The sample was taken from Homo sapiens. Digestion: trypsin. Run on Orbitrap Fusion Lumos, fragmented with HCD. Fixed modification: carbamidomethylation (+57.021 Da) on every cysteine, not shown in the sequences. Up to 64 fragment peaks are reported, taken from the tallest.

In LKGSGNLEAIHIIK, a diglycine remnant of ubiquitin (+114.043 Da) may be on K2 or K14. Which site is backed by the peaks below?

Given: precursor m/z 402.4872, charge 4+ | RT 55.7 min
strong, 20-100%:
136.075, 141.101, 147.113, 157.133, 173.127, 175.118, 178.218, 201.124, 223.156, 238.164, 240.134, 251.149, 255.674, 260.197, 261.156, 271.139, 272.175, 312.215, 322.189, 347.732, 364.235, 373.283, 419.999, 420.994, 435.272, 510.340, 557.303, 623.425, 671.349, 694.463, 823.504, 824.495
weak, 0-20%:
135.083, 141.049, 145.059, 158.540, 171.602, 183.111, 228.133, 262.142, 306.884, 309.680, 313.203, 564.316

The position is K2, as in LK[GG]GSGNLEAIHIIK. The modification must be on K2, not on K14, to fit y1 at 147.113, y4 at 510.340 and y6 at 694.463.

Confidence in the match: confident
Assigned peaks: [(147.11, "y1"), (260.20, "y2"), (373.28, "y3"), (510.34, "y4"), (255.67, "y4^2"), (623.43, "y5"), (312.22, "y5^2"), (694.46, "y6"), (347.73, "y6^2"), (823.50, "y7"), (557.30, "b5"), (671.35, "b6"), (322.19, "int AIH"), (364.24, "int IHI"), (435.27, "int AIHI")]